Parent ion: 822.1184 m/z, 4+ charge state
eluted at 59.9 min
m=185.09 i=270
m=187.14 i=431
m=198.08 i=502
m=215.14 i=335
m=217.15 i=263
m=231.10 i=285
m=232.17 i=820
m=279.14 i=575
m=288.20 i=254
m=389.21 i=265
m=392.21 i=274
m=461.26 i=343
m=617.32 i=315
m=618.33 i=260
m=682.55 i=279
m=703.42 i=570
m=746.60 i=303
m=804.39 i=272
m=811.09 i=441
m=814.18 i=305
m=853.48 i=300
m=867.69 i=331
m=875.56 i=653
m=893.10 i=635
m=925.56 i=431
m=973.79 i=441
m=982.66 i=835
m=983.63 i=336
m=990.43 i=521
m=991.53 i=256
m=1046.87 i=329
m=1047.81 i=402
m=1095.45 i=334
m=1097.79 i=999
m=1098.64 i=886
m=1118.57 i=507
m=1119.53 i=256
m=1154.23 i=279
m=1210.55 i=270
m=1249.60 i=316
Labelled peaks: 231.10: y4 2+, 232.17: y2, 279.14: b2, 288.20: y5 2+, 392.21: b3, 461.26: y4, 617.32: y16 3+, 703.42: y6, 746.60: y13 2+, 811.09: y14 2+, 867.69: y15 2+, 875.56: y8, 982.66: y17 2+, 990.43: y9, 991.53: y9 iso1, 1046.87: y18 2+ or y28 3+, 1097.79: y19 2+, 1118.57: y10, 1119.53: y10 iso1, 1154.23: y20 2+, 1249.60: y11
Peptide candidates:
- M(ox)MLQATGETITEDDIEELMKDGDKNNDGR [50%]
- MM(ox)LQATGETITEDDIEELMKDGDKNNDGR [45%]
These differ only in where the modification sits.
Protein: Troponin C, slow skeletal and cardiac muscles (Tnnc1, P19123); Protein's organism: Mus musculus; Observed mass: 3284.444 Da

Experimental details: The sample analysed here came from Mus musculus. Cleaved with trypsin. The fragment scans are low resolution (about ±0.5 m/z).